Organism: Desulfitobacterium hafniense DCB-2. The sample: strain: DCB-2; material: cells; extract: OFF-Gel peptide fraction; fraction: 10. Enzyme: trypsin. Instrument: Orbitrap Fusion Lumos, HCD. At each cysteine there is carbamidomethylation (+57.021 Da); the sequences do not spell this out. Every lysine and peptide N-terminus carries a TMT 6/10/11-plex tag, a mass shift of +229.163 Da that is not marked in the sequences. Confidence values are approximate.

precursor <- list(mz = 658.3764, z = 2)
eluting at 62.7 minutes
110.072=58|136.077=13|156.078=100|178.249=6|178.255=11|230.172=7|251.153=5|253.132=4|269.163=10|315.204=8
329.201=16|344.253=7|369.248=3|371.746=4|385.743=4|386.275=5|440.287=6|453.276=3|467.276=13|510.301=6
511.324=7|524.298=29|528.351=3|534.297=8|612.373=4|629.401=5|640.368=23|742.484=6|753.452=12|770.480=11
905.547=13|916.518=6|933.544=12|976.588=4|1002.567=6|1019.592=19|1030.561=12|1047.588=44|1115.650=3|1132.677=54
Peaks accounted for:
y1 +H	156.078
y2 +L	269.163
b1 +R	386.275
b3 +AA	528.351
b4²⁺ +E	329.201
b5 +I	770.480
b5²⁺	385.743
b6 +Y	933.544
b6²⁺	467.276
b7 +N	1047.588
b7²⁺	524.298
y2-H2O	251.153
b2-NH3	440.287
b3-NH3	511.324
b4-NH3	640.368
b5-NH3	753.452
b6-NH3	916.518
b7-NH3	1030.561
a5	742.484
a6	905.547
a7	1019.592
immonium H	110.072
immonium Y	136.077
intact tag	230.172
Candidates, best first:
  RAAEIYNLH, 0.99
Elemental formula: C56[13C]4H95N16[15N]O16
Calculated mass: 1314.7247 Da
Explained intensity: 76%
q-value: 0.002
Source protein: Prephenate dehydratase (pheA, B8G013)
Protein positions: 160-168
Neutral mass: 1314.738 Da
Specificity: one end was not made by the enzyme
Residues whose order the peaks leave open: none